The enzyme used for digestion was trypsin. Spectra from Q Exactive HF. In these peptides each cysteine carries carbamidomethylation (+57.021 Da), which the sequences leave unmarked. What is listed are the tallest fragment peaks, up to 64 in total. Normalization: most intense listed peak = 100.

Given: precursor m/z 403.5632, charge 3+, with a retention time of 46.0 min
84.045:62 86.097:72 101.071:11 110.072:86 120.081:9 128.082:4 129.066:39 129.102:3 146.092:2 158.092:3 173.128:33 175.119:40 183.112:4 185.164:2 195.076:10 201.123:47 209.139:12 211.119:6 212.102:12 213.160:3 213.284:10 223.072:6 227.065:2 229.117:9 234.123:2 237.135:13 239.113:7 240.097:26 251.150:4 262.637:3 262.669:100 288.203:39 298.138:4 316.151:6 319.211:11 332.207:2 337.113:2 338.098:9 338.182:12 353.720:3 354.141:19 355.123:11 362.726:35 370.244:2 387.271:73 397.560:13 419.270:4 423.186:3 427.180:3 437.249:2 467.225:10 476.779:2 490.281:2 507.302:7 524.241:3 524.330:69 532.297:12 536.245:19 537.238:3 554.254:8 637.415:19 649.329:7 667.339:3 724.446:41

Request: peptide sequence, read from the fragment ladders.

A precursor at m/z 403.5632 with charge 3+ means a neutral mass of 1207.668 Da.

Start at 19.018 (water plus a proton) and follow the y series from the C-terminus:
y1 175.119: +156.101 = R
y2 288.203: +113.084 = L/I
y3 387.271: +99.068 = V
y4 524.330: +137.059 = H
y5 637.415: +113.085 = L/I
y6 724.446: +87.031 = S
Difference between MH+ and the last y ion: 484.23 = a gap of unknown composition

Together the steps give {484.23}SLHVLR, with each open stretch written as its mass. I and L are not distinguished.

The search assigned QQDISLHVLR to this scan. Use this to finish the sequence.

Gap 484.23 -> QQDI (484.228)
Whole peptide: calculated 1207.667 Da, measured 1207.668.

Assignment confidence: 99%
Peak labels: y1 = 175.119, y2 = 288.203, y3 = 387.271, y4 = 524.330, y4 2+ = 262.669, y5 = 637.415, y5 2+ = 319.211, y6 = 724.446, y6 2+ = 362.726, y7 2+ = 419.270, y8 2+ = 476.779, y1-NH3 = 158.092, y3-NH3 = 370.244, y4-NH3 = 507.302, y6-H2O 2+ = 353.720, y9-NH3 2+ = 532.297, b2-H2O = 239.113, b2-NH3 = 240.097, b3-H2O = 354.141, b3-NH3 = 355.123, b4-H2O = 467.225, b5-H2O = 554.254, b6-H2O = 667.339, a1 = 101.071, parent-H2O 3+ = 397.560, int(IS-CO) = 173.128, int(IS-H2O) = 183.112, int(VL-CO) = 185.164, int(IS) = 201.123, int(HV-CO) = 209.139, int(VL) = 213.160, int(DI) = 229.117, int(HV) = 237.135, int(LH) = 251.150, int(DIS-H2O) = 298.138, int(DIS) = 316.151, int(SLH) = 338.182, int(SLHV) = 437.249, immonium Q-NH3 = 84.045, immonium L/I = 86.097, immonium H = 110.072